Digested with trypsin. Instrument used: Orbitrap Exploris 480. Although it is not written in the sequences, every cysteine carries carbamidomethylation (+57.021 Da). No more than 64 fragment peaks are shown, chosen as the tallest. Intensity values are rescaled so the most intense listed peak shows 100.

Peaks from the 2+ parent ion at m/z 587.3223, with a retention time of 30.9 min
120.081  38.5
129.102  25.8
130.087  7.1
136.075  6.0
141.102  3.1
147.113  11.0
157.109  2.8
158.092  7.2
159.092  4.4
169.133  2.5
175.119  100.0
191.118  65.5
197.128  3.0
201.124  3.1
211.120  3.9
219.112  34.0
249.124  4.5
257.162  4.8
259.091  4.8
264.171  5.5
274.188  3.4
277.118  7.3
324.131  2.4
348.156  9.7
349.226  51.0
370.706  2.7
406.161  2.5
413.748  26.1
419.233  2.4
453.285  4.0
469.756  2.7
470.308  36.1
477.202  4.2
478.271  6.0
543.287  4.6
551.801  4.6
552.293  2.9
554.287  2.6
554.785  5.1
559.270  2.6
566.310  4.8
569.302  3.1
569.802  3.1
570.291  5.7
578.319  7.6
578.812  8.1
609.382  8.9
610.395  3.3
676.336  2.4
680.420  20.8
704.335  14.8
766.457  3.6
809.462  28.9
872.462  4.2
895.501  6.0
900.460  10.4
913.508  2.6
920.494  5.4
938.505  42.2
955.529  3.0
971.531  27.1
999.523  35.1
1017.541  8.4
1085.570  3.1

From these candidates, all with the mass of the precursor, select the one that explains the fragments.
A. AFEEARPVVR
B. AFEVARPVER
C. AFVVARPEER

AFEEARPVVR, option A.

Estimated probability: 99%
Assigned peaks:
175.119: y1
191.118: a2
349.226: y6^2
938.505: y8-NH3
120.081: F immonium
470.308: y4
999.523: b9
219.112: b2
809.462: y7-NH3
971.531: a9
413.748: y7^2
680.420: y6-NH3
704.335: b6
900.460: b8
348.156: b3
609.382: y5-NH3
578.812: precursor-NH3^2
578.319: precursor-H2O^2
277.118: internal FE
158.092: y1-NH3
478.271: y8^2
259.091: internal EE
257.162: y2-NH3
543.287: y9-NH3^2
551.801: y9^2
249.124: internal FE-CO
477.202: b4
872.462: a8
453.285: y4-NH3
274.188: y2
1085.570: y9-NH3
197.128: internal PV
955.529: y8
157.109: y1-H2O
469.756: y8-NH3^2
406.161: internal FEE
169.133: internal PV-CO
676.336: a6